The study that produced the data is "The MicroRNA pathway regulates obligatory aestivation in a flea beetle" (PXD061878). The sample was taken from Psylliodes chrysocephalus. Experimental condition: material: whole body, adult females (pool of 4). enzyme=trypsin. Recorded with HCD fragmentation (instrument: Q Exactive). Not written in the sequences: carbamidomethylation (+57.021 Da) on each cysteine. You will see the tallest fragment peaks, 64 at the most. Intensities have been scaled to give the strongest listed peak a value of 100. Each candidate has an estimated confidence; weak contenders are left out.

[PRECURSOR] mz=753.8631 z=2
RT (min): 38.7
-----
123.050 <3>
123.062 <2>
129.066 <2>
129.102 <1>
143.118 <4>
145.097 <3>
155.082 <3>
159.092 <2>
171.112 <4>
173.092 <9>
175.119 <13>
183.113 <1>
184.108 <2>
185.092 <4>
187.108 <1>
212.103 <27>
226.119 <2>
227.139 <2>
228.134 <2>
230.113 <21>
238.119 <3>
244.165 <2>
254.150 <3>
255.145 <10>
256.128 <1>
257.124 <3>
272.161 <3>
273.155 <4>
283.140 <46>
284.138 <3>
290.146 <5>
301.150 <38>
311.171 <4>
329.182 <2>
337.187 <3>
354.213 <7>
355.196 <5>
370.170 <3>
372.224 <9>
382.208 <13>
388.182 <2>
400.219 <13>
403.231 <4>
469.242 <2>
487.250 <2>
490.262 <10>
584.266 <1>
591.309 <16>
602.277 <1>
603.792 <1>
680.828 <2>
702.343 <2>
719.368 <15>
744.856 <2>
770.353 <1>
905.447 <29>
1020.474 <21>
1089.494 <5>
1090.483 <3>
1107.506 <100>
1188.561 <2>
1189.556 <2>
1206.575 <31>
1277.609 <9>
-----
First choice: GATAVSDWQTSLDR
Probability: 99%
Lower-ranked matches: none close
Calculated mass: 1505.7110 Da | Precursor mass error: +0.4 ppm | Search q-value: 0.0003 | Protein match: Glycoside hydrolase family protein 48 (PSYICH_LOCUS14187, A0A9P0DCZ3) | Residues: 363-376 | Neutral mass: 1505.712 Da
Matched peaks: 129.07: b2, 143.12: int. AV-CO, 145.10: int. AT-CO, 155.08: int. AT-H2O, 159.09: imm(W), 171.11: int. AV, 173.09: int. AT, 175.12: y1, 187.11: int. VS, 212.10: b3-H2O, 230.11: b3, 254.15: int. TAV-H2O, 272.16: int. TAV, 273.16: a4, 283.14: b4-H2O, 290.15: y2, 301.15: b4, 372.22: a5, 382.21: b5-H2O, 400.22: b5, 403.23: y3, 469.24: b6-H2O, 487.25: b6, 490.26: y4, 584.27: b7-H2O, 591.31: y5, 602.28: b7, 603.79: y10^2+, 680.83: y12-H2O^2+, 702.34: y6-NH3, 719.37: y6, 744.86: parent-H2O^2+, 770.35: b8-H2O, 905.45: y7, 1020.47: y8, 1089.49: y9-H2O, 1090.48: y9-NH3, 1107.51: y9, 1188.56: y10-H2O, 1189.56: y10-NH3, 1206.58: y10, 1277.61: y11